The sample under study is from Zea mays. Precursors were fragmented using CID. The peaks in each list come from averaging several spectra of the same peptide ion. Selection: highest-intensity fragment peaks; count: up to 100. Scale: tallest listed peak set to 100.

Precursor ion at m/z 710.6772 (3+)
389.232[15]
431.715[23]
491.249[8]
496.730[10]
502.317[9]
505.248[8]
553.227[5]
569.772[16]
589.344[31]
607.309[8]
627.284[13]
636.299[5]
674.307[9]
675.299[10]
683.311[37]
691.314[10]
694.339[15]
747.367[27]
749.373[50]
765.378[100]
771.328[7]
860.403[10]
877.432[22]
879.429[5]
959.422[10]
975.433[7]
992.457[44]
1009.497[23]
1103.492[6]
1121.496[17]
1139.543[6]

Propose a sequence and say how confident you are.
VLADHASAPFEDQC[+57.0215]SILEK 0.99

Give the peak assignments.
389.232  y3
502.317  y4
589.344  y5
749.373  y6
877.432  y7
992.457  y8
496.730  y8²⁺
1121.496  y9
683.311  y11²⁺
959.422  y17²⁺
607.309  b6
694.339  b7
765.378  b8
431.715  b9²⁺
1009.497  b10
505.248  b10²⁺
569.772  b11²⁺
627.284  b12²⁺
691.314  b13²⁺
771.328  b14²⁺
860.403  y7-NH3
975.433  y8-NH3
1103.492  y9-H2O
674.307  y11-H2O²⁺
747.367  b8-H2O

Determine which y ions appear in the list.
y3, y4, y5, y6, y7, y8, y9, y11 and y17.

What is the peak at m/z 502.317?
Peak at m/z 502.317, assigned y4: the last 4 residues (ILEK), charge 1+.

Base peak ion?
m/z 765.378 is b8: the first 8 residues (VLADHASA), charge 1+.

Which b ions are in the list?
b6, b7, b8, b9, b10, b11, b12, b13 and b14.